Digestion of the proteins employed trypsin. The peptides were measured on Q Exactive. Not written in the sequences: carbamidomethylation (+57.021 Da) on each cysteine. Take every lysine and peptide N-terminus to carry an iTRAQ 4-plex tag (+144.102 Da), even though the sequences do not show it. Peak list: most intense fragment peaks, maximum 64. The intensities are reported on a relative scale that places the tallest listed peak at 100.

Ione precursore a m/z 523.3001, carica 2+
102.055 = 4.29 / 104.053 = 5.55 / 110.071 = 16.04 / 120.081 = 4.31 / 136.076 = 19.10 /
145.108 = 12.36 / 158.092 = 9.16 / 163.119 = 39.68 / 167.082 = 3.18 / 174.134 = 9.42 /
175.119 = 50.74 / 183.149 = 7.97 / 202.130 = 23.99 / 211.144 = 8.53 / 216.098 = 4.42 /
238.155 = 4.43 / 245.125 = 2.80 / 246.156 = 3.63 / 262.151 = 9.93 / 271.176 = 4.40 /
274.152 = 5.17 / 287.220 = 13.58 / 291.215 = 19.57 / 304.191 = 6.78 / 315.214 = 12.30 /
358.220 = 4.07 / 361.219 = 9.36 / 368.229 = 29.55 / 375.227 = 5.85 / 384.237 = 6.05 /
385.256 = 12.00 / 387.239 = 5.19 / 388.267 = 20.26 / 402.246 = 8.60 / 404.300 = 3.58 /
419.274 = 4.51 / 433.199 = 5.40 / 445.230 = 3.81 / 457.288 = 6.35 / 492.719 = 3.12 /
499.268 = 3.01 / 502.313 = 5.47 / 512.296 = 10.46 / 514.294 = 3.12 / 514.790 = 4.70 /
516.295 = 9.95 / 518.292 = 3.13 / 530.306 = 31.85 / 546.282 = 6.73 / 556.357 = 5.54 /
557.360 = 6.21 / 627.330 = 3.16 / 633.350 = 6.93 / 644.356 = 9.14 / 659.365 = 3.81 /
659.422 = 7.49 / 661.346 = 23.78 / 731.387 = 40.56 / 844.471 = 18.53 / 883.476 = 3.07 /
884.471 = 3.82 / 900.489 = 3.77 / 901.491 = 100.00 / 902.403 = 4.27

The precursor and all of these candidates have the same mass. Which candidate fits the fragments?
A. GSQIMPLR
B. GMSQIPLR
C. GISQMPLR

GISQMPLR, option C. Matches (b and y ions) = 7 for A, 5 for B and 11 for C.

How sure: firm, 99%
Identified fragments: 104.053 (immonium M); 145.108 (cleaved tag); 158.092 (y1-NH3); 174.134 (a1); 175.119 (y1); 183.149 (internal-PL-CO); 202.130 (b1); 211.144 (internal-PL); 216.098 (internal-SQ); 271.176 (y2-NH3); 287.220 (a2); 315.214 (b2); 368.229 (y3-NH3); 384.237 (b3-H2O); 385.256 (y3); 402.246 (b3); 499.268 (y4-NH3); 502.313 (a4); 512.296 (b4-H2O); 514.294 (p-H2O++); 514.790 (p-NH3++); 516.295 (y4); 530.306 (b4); 627.330 (y5-NH3); 633.350 (a5); 644.356 (y5); 661.346 (b5); 731.387 (y6); 844.471 (y7)